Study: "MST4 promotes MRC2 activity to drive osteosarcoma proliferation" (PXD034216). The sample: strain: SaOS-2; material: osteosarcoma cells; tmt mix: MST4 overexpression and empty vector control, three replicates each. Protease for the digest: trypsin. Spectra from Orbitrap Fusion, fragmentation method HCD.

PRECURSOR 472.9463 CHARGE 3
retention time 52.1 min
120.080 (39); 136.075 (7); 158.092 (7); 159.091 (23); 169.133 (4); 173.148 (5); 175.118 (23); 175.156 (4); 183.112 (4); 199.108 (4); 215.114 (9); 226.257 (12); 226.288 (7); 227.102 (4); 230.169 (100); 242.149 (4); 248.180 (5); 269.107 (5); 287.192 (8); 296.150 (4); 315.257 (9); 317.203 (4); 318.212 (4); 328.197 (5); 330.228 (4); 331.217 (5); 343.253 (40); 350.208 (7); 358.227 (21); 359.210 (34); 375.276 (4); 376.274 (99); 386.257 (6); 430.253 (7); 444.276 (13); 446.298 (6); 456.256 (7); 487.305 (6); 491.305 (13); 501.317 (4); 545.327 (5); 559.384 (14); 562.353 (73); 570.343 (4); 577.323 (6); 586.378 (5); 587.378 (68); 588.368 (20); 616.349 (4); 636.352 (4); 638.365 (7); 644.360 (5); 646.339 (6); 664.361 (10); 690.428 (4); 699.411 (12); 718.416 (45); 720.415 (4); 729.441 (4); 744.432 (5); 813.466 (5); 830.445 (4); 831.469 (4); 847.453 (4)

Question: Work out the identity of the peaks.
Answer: {"y1": 376.274, "y2": 562.353, "y3": 699.411, "y3^2+": 350.208, "y4": 830.445, "b1": 343.253, "b3": 587.378, "b4": 718.416, "y2-NH3": 545.327, "a1": 315.257, "a2": 446.298, "a3": 559.384, "int. MH": 269.107, "imm. W": 159.091, "tag ion": 230.169}

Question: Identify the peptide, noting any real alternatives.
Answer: (tmt)-LMIMHWK(tmt), highly likely, 90%

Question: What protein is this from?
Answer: Transcription elongation factor A protein-like 1 (TCEAL1, Q15170), residues 144 to 150.